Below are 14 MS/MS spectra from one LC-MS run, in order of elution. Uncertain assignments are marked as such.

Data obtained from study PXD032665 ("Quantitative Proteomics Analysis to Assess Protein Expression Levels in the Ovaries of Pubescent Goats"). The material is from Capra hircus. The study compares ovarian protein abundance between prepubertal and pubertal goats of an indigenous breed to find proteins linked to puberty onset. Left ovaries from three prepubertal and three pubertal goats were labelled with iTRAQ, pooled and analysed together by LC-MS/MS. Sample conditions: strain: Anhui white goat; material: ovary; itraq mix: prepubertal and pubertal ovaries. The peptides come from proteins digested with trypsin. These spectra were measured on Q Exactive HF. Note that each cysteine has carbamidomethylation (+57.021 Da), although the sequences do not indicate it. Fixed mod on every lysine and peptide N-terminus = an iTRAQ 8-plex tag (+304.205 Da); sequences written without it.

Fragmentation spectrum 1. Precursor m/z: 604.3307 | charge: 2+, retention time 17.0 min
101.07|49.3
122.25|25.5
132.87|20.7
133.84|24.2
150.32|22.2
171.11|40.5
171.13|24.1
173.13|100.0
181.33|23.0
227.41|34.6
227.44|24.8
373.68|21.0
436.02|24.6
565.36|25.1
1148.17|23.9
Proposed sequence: unassigned
Observed mass: 1206.647 Da

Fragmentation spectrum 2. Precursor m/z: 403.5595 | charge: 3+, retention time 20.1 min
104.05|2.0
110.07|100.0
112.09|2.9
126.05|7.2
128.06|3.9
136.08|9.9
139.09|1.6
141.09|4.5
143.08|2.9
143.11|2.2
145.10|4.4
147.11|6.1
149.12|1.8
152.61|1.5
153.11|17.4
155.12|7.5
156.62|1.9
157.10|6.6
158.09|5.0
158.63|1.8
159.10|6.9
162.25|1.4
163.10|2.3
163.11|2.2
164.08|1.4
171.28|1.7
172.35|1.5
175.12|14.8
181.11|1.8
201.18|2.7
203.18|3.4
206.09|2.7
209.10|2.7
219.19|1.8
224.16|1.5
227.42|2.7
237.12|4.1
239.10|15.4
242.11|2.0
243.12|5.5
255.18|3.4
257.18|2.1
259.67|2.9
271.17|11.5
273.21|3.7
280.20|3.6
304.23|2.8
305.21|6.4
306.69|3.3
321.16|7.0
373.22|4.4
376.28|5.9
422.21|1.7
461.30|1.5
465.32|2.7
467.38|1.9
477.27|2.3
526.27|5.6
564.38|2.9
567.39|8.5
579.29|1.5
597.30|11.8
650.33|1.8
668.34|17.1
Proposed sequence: VHAASTYR (toss-up)
Observed mass: 1207.657 Da
Fragment assignments:
110.07  imm(H)
112.09  imm(R-17)
136.08  imm(Y)
143.08  int. AA
158.09  y1-17
175.12  y1
209.10  int. HA
271.17  b2^2
306.69  b3^2
321.16  y2-17
376.28  a1
422.21  y3-17
526.27  y4
579.29  y5-18
597.30  y5
650.33  y6-18
668.34  y6

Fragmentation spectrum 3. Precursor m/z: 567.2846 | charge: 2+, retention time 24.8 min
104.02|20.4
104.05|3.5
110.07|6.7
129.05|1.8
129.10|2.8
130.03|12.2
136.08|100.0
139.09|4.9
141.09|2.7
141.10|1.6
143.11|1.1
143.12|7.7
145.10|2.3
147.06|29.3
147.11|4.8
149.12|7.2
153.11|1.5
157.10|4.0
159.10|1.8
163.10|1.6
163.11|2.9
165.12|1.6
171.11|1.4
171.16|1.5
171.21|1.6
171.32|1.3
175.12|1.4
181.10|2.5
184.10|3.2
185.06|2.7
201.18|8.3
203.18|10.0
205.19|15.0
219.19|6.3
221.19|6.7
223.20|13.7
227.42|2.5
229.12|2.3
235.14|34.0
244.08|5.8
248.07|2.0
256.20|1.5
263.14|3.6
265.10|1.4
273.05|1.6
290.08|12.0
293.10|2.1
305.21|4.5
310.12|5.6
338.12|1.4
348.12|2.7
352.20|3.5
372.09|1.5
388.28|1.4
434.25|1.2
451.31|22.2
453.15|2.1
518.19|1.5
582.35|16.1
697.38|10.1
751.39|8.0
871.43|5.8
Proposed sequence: no confident match
Observed mass: 1132.555 Da

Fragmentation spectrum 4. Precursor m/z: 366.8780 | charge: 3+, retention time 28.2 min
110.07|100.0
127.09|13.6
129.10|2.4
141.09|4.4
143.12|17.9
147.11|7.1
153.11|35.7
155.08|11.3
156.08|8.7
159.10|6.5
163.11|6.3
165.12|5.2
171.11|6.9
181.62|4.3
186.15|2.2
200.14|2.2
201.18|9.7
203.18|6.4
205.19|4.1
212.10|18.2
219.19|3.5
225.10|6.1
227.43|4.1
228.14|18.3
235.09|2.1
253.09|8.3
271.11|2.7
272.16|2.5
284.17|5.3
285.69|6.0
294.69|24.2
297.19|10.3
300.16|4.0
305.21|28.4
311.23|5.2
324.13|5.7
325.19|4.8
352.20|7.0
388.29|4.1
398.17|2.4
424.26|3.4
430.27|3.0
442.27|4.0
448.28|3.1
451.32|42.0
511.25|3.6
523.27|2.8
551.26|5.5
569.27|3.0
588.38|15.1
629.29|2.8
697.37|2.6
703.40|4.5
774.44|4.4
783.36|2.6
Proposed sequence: unknown
Observed mass: 1097.612 Da

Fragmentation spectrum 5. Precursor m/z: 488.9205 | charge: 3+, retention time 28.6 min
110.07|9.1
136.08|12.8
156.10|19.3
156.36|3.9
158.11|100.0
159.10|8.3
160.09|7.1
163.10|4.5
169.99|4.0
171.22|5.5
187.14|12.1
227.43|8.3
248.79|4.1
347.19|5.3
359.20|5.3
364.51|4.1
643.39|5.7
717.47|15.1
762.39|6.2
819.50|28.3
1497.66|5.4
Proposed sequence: no confident match
Observed mass: 1463.740 Da

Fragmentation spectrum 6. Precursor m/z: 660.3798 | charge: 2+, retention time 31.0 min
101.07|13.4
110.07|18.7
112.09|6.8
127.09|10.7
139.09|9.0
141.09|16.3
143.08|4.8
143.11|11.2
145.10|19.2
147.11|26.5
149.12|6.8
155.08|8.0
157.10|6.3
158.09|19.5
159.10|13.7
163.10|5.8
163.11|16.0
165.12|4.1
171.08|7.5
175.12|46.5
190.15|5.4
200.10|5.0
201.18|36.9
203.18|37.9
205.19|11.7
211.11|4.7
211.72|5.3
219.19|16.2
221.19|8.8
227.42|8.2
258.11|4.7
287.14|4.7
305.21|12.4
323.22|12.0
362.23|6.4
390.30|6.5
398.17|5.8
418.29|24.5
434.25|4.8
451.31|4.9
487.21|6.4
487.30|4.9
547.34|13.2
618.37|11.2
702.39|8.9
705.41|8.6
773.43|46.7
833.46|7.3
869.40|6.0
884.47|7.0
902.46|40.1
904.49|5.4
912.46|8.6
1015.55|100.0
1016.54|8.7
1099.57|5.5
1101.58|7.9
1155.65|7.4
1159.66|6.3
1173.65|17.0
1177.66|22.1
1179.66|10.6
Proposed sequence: LEASQAQLR (very likely)
Molecular formula: C49[13C]7H98N17[15N]O18 | Share of listed intensity explained: 45% | Species: Capra hircus | Observed mass: 1318.745 Da | Stretches of unproven order: Q7-L8
Fragment assignments:
101.07  imm(Q)
112.09  imm(R-17)
158.09  y1-17
175.12  y1
200.10  int. QA
305.21  whole tag
390.30  a1
418.29  b1
487.30  y4
547.34  b2
618.37  b3
702.39  y6
705.41  b4
773.43  y7
833.46  b5
884.47  y8-18
902.46  y8
904.49  b6
1015.55  b7-17

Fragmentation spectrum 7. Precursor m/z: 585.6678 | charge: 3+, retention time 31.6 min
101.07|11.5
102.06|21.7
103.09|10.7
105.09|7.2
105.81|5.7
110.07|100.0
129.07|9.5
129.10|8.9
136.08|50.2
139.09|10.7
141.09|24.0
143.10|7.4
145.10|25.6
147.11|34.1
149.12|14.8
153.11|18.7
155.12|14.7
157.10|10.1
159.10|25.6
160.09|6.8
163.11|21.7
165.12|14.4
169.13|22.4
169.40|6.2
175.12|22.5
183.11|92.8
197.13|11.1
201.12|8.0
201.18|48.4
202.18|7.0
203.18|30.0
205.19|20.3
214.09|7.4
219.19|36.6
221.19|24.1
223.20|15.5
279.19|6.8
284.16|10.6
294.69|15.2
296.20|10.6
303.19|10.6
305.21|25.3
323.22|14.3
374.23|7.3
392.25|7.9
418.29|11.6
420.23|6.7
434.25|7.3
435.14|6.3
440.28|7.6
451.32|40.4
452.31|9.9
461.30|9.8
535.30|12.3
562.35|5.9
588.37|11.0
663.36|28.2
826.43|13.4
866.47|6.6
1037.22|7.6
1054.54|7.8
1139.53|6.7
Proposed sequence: TEQYVELHK (likely)
Observed mass: 1753.982 Da
Fragment assignments:
101.07  imm(Q)
102.06  imm(E)
110.07  imm(H)
136.08  imm(Y)
294.69  y2^2
451.32  y1
535.30  b2
588.37  y2
663.36  b3
826.43  b4
1054.54  b6

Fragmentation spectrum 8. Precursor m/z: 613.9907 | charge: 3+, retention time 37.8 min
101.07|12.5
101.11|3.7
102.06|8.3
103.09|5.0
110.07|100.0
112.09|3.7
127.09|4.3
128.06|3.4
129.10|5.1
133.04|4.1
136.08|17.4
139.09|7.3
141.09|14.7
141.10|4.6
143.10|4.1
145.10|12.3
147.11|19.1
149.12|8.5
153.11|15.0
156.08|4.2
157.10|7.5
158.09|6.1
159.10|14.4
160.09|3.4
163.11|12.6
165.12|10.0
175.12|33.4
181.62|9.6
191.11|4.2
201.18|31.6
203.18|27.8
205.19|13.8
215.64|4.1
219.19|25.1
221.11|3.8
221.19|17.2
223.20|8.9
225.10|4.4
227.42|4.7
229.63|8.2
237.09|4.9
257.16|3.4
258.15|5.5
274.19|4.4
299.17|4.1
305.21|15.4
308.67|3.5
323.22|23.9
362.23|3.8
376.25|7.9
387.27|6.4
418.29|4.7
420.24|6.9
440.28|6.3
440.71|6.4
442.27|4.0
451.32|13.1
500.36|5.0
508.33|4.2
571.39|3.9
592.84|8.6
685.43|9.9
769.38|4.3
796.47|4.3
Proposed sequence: no confident match
Observed mass: 1838.950 Da

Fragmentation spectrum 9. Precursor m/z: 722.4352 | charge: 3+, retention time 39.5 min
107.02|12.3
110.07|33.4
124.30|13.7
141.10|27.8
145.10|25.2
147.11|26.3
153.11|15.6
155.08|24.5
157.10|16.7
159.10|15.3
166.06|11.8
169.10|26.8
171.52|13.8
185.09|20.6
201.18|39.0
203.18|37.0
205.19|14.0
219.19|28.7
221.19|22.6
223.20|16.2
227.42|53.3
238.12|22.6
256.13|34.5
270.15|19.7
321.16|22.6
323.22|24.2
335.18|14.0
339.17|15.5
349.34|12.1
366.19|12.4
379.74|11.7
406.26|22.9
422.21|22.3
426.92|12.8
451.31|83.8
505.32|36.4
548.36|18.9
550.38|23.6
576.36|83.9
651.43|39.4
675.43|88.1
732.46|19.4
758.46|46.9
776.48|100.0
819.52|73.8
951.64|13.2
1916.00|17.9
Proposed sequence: TVAVTPGTTTLPATVK (near certain)
Molecular formula: C83[13C]14H169N23[15N]2O29 | Share of listed intensity explained: 51% | Observed mass: 2164.284 Da | Stretches of unproven order: P6-L11, P12-A13
Fragment assignments:
155.08  int. PG
169.10  int. PA
256.13  int. TPG
406.26  b1
451.31  y1
505.32  b2
548.36  a3
550.38  y2
576.36  b3
651.43  y3
675.43  b4
758.46  b5-18
776.48  b5
819.52  y5

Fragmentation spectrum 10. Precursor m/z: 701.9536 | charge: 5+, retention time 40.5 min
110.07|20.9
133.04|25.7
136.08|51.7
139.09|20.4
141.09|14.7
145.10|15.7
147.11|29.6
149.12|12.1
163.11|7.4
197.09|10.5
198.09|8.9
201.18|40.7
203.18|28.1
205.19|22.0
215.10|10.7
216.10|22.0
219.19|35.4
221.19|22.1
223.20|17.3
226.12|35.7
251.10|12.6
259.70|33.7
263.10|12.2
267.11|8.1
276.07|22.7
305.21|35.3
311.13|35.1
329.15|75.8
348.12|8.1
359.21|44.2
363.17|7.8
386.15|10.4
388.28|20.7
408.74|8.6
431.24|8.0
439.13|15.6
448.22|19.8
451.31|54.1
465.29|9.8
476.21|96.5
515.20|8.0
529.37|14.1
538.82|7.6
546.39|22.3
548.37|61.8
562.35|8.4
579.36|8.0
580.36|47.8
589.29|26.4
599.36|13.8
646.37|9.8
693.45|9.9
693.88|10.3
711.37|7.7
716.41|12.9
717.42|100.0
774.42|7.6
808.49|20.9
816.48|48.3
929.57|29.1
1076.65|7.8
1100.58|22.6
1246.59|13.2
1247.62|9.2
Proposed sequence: not identified
Observed mass: 3504.732 Da

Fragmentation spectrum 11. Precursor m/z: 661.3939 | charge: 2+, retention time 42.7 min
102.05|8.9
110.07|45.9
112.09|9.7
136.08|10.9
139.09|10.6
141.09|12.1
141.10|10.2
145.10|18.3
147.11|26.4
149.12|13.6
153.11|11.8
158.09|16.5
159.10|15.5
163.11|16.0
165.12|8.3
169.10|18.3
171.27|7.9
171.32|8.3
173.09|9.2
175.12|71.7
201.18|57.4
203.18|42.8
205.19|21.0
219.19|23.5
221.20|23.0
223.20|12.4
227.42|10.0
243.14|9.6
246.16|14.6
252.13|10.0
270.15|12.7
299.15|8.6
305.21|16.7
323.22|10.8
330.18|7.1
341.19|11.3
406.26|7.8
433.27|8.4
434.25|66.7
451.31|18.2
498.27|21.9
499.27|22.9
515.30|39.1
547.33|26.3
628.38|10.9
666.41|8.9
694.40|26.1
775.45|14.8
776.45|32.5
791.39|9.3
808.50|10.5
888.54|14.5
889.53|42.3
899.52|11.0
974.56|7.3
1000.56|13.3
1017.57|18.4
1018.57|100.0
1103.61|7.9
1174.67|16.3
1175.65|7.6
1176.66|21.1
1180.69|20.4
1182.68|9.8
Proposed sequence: EIFLPATAR (very likely)
Molecular formula: C54[13C]7H100N15[15N]O16 | Share of listed intensity explained: 31% | Species: Capra hircus | Observed mass: 1320.773 Da | Stretches of unproven order: P5-T7
Fragment assignments:
102.05  imm(E)
112.09  imm(R-17)
158.09  y1-17
175.12  y1
246.16  y2
252.13  int. PAT-18
270.15  int. PAT
330.18  y3-17
406.26  a1
434.25  b1
498.27  y5-17
515.30  y5
547.33  b2
628.38  y6
666.41  a3
694.40  b3
775.45  y7
888.54  y8

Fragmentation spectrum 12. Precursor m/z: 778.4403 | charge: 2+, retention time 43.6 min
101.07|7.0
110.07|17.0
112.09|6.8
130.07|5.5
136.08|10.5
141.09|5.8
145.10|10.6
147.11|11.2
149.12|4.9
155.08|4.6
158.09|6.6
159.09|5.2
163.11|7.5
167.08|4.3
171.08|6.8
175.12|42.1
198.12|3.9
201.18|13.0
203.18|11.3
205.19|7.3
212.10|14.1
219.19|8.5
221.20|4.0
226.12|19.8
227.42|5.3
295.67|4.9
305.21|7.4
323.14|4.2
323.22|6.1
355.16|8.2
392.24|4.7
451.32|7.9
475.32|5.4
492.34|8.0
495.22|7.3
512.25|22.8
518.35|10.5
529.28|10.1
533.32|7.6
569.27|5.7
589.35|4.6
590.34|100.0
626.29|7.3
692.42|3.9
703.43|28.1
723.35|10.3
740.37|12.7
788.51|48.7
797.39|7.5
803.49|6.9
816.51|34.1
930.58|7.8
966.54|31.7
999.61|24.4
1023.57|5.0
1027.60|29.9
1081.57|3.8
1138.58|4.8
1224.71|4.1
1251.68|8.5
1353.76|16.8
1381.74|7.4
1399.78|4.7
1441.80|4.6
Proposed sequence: IDGLGPELGAGPR (toss-up)
Observed mass: 1554.866 Da
Fragment assignments:
112.09  imm(R-17)
158.09  y1-17
175.12  y1
226.12  int. AGP
305.21  whole tag
533.32  b2
590.34  b3
703.43  b4
966.54  y10
1023.57  y11
1138.58  y12
1353.76  a12
1381.74  b12

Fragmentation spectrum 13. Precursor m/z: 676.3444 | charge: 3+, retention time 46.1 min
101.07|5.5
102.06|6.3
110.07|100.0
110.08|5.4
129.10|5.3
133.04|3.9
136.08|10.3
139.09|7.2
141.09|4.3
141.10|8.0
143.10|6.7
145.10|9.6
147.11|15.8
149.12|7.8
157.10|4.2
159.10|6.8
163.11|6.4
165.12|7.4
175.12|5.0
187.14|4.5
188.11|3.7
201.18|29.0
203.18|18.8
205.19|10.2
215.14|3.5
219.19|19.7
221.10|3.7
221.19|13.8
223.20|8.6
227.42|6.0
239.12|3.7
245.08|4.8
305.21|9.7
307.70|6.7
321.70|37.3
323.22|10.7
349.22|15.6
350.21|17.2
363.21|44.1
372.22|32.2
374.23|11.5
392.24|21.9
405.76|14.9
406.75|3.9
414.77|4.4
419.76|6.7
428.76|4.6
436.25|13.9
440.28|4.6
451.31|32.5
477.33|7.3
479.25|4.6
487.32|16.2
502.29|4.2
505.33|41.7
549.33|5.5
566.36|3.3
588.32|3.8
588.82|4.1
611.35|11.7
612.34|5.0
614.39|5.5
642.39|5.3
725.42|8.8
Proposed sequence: no reliable match
Observed mass: 2026.011 Da

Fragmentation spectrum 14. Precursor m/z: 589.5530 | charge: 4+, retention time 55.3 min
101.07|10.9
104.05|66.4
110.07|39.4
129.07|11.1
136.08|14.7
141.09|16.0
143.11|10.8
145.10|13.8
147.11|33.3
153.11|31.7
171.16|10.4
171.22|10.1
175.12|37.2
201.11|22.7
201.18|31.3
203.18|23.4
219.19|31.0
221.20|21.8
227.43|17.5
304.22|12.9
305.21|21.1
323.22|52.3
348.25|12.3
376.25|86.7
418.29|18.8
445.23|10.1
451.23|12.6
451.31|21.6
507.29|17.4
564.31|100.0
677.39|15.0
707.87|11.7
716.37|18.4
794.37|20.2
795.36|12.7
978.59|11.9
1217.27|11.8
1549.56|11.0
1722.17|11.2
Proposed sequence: none found
Observed mass: 2354.183 Da